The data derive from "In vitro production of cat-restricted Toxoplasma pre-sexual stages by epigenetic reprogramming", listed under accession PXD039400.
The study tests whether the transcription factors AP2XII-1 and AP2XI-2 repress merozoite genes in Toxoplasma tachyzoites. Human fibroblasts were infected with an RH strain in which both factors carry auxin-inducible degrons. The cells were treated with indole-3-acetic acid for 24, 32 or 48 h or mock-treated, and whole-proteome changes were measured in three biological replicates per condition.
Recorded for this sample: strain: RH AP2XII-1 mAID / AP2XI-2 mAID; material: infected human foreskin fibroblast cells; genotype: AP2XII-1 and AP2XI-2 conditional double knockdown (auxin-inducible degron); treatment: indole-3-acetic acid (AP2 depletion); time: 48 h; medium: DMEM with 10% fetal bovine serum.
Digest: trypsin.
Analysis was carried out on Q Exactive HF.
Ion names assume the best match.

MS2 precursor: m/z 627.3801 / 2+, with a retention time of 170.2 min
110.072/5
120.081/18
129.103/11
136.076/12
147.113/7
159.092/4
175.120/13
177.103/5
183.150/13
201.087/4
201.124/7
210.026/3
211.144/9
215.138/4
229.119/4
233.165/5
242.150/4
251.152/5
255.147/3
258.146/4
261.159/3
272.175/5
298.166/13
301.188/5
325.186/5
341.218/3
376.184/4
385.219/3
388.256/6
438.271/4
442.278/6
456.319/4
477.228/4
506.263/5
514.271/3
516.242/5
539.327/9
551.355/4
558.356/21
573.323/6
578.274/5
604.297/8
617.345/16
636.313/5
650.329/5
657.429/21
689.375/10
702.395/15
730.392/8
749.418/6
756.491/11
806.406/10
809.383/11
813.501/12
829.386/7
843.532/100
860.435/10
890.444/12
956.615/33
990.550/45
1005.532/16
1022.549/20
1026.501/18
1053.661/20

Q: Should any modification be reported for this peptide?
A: None to report.

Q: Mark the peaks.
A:
y8: 843.53
y9: 956.62
y5: 558.36
y6: 657.43
y10: 1053.66
y1-H2O: 129.10
y7: 756.49
y1: 147.11
y3: 388.26
b2: 201.09
y2-NH3: 258.15

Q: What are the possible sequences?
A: AEPLSVVGILQK 0.99